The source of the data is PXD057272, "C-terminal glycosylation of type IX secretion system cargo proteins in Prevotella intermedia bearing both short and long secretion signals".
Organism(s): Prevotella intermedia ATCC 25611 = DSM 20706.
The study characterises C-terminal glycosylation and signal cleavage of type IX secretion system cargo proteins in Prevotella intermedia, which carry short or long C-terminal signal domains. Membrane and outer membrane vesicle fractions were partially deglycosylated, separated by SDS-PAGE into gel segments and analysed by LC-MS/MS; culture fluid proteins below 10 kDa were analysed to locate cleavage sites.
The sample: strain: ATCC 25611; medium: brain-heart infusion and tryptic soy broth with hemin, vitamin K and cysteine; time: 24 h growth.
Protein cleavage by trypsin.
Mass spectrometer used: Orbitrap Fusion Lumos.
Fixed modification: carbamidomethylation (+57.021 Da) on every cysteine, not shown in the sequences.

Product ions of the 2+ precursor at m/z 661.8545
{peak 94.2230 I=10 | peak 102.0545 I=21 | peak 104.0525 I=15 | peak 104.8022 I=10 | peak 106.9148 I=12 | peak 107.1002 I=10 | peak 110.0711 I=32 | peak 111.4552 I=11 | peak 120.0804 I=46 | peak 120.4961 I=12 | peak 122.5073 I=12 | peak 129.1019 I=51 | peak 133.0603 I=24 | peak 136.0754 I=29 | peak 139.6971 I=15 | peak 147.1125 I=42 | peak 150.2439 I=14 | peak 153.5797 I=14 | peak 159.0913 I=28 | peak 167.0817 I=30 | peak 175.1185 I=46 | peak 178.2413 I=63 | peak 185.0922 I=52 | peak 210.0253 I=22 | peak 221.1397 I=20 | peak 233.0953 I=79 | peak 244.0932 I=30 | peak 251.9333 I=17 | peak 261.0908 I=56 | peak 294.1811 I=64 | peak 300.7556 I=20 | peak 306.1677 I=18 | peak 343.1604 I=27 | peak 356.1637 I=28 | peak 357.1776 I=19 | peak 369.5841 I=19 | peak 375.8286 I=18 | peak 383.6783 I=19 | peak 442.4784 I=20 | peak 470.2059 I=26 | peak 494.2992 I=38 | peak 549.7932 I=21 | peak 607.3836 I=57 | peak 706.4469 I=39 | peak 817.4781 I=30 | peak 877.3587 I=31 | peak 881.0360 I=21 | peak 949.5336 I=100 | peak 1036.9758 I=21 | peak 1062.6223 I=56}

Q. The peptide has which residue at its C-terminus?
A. Lysine [K].

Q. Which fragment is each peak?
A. y8 (949.5336) | a2 (233.0953) | y2 (294.1811) | y5 (607.3836) | y9 (1062.6223) | b2 (261.0908) | y1-H2O (129.1019) | Imm-F (120.0804) | y1 (147.1125) | y6 (706.4469) | y4 (494.2992) | y7-NH3 (817.4781) | int(DQ) (244.0932) | b3-H2O (356.1637) | int(DQV) (343.1604) | a1 (102.0545) | int(LDQ) (357.1776) | Imm-M (104.0525)

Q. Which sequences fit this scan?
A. EMLDQVLSIFK [99%]